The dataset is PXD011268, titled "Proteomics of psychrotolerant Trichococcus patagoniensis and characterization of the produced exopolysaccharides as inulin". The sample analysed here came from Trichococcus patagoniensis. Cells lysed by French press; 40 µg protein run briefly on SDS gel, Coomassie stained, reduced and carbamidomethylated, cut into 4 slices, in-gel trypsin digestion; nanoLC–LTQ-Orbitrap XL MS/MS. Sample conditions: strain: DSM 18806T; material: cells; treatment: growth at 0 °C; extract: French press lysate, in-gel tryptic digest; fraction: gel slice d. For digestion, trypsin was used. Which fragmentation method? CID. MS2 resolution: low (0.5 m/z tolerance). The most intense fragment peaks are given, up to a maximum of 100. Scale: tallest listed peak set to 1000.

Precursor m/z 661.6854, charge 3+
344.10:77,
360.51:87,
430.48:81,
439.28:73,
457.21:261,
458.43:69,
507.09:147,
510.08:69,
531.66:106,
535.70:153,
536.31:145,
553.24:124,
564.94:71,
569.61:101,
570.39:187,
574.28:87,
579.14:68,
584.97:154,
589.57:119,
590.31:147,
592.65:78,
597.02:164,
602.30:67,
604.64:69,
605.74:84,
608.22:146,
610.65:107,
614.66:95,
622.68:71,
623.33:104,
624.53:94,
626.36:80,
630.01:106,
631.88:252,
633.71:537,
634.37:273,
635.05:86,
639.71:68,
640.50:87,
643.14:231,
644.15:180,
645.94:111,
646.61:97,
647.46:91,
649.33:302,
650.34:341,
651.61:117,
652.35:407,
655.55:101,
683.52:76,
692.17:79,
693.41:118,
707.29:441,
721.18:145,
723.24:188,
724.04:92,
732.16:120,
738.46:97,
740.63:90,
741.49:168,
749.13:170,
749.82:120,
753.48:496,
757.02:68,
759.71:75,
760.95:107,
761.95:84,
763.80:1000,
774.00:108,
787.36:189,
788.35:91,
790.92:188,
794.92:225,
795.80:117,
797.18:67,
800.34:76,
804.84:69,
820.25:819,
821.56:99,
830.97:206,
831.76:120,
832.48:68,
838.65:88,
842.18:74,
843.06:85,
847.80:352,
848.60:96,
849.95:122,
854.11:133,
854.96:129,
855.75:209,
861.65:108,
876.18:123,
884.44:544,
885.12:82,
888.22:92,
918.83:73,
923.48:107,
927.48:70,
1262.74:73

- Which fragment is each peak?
  608.22 y(5); 923.48 y(8); 535.70 y(9)^2+; 650.34 y(11)^2+; 707.29 y(12)^2+; 763.80 y(13)^2+; 820.25 y(14)^2+; 884.44 y(15)^2+; 344.10 b(3); 570.39 b(5); 574.28 b(10)^2+; 1262.74 b(11); 631.88 b(11)^2+; 918.83 b(16)^2+; 439.28 b(4)-H2O; 457.21 b(4) or b(8)^2+; 590.31 y(5)-H2O or y(15)^3+

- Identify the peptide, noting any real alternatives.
  TNKLINNDFSDITFGRK 0.99

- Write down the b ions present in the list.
  b3, b5, b10, b11 and b16.

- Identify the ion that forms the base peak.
  m/z 763.80 is y(13)^2+: the last 13 residues (INNDFSDITFGRK), charge 2+.